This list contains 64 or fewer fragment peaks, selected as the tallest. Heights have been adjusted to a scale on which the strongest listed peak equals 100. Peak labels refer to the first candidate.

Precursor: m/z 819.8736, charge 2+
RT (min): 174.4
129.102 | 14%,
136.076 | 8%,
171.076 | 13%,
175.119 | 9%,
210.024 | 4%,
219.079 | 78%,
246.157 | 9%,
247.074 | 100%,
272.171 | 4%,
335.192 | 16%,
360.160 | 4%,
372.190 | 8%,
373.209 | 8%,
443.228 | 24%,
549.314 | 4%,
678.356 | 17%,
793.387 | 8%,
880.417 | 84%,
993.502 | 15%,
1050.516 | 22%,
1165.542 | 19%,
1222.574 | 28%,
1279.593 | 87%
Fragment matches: y1 = 175.119, a2 = 219.079, y2 = 246.157, b2 = 247.074, b3 = 360.160, y5 = 549.314, y6 = 678.356, y7 = 793.387, y8 = 880.417, y9 = 993.502, y10 = 1050.516, y11 = 1165.542, y12 = 1222.574, y13 = 1279.593
Shortlist:
- DMLGGN[+0.9840]GISDEFGVAR (prob. 99%)
Formula: C68H107N19O26S | Precursor error: -1.8 ppm | Matched intensity: 83% | Species: Pseudomonas putida | Precursor neutral mass: 1637.733 Da | Order not shown by the fragments: D1-M2, F12-V14

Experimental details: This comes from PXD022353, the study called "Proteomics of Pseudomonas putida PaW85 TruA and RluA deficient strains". Sample organism: Pseudomonas putida KT2440. Sample conditions: strain: PaW85 (KT2440 isogenic); material: whole cells; genotype: truA deletion; medium: M9 glucose + casamino acids; time: mid-log phase. Peptides were produced with trypsin as the protease. The instrument was LTQ Orbitrap XL.